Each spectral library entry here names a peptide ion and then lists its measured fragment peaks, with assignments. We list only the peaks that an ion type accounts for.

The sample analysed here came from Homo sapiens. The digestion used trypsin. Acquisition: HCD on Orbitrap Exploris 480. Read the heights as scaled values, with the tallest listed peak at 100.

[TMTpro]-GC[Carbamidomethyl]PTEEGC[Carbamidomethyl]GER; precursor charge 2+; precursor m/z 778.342
112.086 9 immonium R-NH3
158.092 16 y1-NH3
175.118 100 y1
305.213 10 cleaved tag
344.155 11 y3-NH3
361.182 8 y3
362.235 22 b1
457.191 6 internal-PTEE
494.270 22 a2
504.186 7 y4-NH3
521.212 6 y4
522.265 48 b2
561.206 8 y5-NH3
578.233 72 y5
707.276 46 y6
720.365 16 b4
769.336 12 p-H2O++
821.410 7 a5
836.318 11 y7
849.407 27 b5
937.365 7 y8
950.453 6 a6
978.449 25 b6
1017.391 11 y9-NH3
1034.418 59 y9
1194.447 18 y10
Conf.: near certain

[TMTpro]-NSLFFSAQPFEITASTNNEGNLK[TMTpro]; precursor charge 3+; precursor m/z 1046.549
120.080 68 immonium F
159.076 8 internal-SA
200.102 4 internal-AQ
215.138 4 internal-IT
217.133 34 internal-PF-CO
245.128 37 internal-PF
277.118 9 internal-FE
287.134 7 internal-SAQ
305.214 11 cleaved tag
374.170 71 internal-PFE
419.256 11 b1
451.319 70 y1
487.254 11 internal-PFEI
506.288 14 b2
564.403 28 y2
588.301 5 internal-PFEIT
591.377 7 a3
619.372 53 b3
678.445 12 y3
735.467 45 y4
738.444 7 a4
766.440 86 b4
846.500 5 y5-H2O
864.509 16 y5
885.515 7 a5
913.508 46 b5
978.551 16 y6
982.530 12 b6-H2O
1000.540 27 b6
1043.583 4 a7
1053.567 18 b7-H2O
1071.577 35 b7
1075.572 6 y7-NH3
1092.595 16 y7
1171.641 13 a8
1176.622 5 y8-NH3
1193.643 11 y8
1199.635 100 b8
1263.652 9 y9-NH3
1280.675 20 y9
1334.689 5 y10-NH3
1351.711 9 y10
1435.738 6 y11-NH3
1452.758 10 y11
Conf.: near certain